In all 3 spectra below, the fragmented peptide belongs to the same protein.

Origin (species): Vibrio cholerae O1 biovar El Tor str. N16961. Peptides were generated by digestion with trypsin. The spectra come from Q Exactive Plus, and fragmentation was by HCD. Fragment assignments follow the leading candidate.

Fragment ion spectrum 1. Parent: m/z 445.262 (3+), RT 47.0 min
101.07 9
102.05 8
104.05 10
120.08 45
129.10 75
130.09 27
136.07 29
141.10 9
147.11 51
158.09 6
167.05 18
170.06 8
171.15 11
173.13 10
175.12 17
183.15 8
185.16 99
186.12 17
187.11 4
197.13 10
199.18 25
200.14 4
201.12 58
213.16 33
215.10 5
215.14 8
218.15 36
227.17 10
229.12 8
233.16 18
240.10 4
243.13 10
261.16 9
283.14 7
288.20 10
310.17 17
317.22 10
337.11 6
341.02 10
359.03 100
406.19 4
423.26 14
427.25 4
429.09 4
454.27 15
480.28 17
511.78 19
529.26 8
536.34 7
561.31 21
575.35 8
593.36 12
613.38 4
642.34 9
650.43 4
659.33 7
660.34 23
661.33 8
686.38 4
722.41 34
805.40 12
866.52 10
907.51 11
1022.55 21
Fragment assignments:
| m/z | ion |
|---|---|
| 147.11 | y1 +K |
| 218.15 | y2 +A |
| 317.22 | y3 +V |
| 480.28 | y4 +Y |
| 593.36 | y5 +I |
| 722.41 | y6 +E |
| 454.27 | y8^2 +GK |
| 1022.55 | y9 +D |
| 511.78 | y9^2 |
| 561.31 | y10^2 +V |
| 213.16 | b2 +VL |
| 427.25 | b4 +VD |
| 129.10 | y1-H2O |
| 130.09 | y1-NH3 |
| 200.14 | y2-H2O |
| 201.12 | y2-NH3 |
| 185.16 | a2 |
| 186.12 | GK internal |
| 187.11 | VD-CO internal |
| 215.10 | VD internal |
| 215.14 | EI-CO internal |
| 243.13 | EI internal |
| 406.19 | EIY internal |
| 102.05 | immonium E |
| 136.07 | immonium Y |
Ranking:
1) VLVDGKEIYVAK [99%]

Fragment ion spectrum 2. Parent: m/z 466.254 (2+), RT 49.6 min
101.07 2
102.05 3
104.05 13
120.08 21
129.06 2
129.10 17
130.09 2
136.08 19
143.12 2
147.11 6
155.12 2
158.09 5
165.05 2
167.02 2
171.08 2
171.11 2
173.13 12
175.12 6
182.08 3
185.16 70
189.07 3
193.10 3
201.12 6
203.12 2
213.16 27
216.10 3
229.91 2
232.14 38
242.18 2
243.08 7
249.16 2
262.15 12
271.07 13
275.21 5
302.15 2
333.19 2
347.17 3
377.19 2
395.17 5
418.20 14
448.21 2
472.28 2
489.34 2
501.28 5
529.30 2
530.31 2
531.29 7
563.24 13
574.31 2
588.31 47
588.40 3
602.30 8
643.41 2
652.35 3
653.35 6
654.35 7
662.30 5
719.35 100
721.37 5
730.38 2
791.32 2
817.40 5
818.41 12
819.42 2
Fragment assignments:
| m/z | ion |
|---|---|
| 175.12 | y1 +R |
| 232.14 | y2 +G |
| 347.17 | y3 +D |
| 418.20 | y4 +A |
| 531.29 | y5 +L |
| 588.31 | y6 +G |
| 719.35 | y7 +M |
| 213.16 | b2 +LV |
| 158.09 | y1-NH3 |
| 185.16 | a2 |
| 143.12 | GL-CO internal |
| 171.11 | GL internal |
| 189.07 | MG internal |
| 302.15 | MGL internal |
| 104.05 | immonium M |
Ranking:
1) LVMGLADGR [99%]

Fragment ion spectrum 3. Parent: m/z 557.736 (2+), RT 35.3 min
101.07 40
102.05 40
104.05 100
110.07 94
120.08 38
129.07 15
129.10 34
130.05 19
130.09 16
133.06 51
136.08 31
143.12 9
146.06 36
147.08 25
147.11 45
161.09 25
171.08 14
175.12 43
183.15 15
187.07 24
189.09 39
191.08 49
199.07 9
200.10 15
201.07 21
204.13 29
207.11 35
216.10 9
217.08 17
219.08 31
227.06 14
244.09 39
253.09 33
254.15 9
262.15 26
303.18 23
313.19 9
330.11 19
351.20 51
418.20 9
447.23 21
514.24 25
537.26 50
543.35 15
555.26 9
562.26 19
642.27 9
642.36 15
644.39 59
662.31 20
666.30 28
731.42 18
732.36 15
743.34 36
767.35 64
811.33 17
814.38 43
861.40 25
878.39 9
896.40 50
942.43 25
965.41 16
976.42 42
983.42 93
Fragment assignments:
| m/z | ion |
|---|---|
| 147.11 | y1 +K |
| 204.13 | y2 +G |
| 351.20 | y3 +F |
| 537.26 | y5 +GE |
| 666.30 | y6 +E |
| 767.35 | y7 +T |
| 896.40 | y8 +E |
| 983.42 | y9 +S |
| 219.08 | b2 +MS |
| 129.10 | y1-H2O |
| 130.09 | y1-NH3 |
| 878.39 | y8-H2O |
| 965.41 | y9-H2O |
| 201.07 | b2-H2O |
| 330.11 | b3-H2O |
| 191.08 | a2 |
| 102.05 | immonium E |
| 104.05 | immonium M |
| 120.08 | immonium F |
Ranking:
1) MSETEGEFGK [90%]

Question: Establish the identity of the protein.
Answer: 3-hydroxydecanoyl-[acyl-carrier-protein] dehydratase (fabA, Q9KS00).

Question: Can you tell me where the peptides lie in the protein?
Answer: MSETEGEFGK (43-52), LVMGLADGR (139-147), VLVDGKEIYVAK (148-159).

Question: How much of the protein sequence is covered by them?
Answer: Of the 172 residues in the protein, the peptides cover 31, or 18%.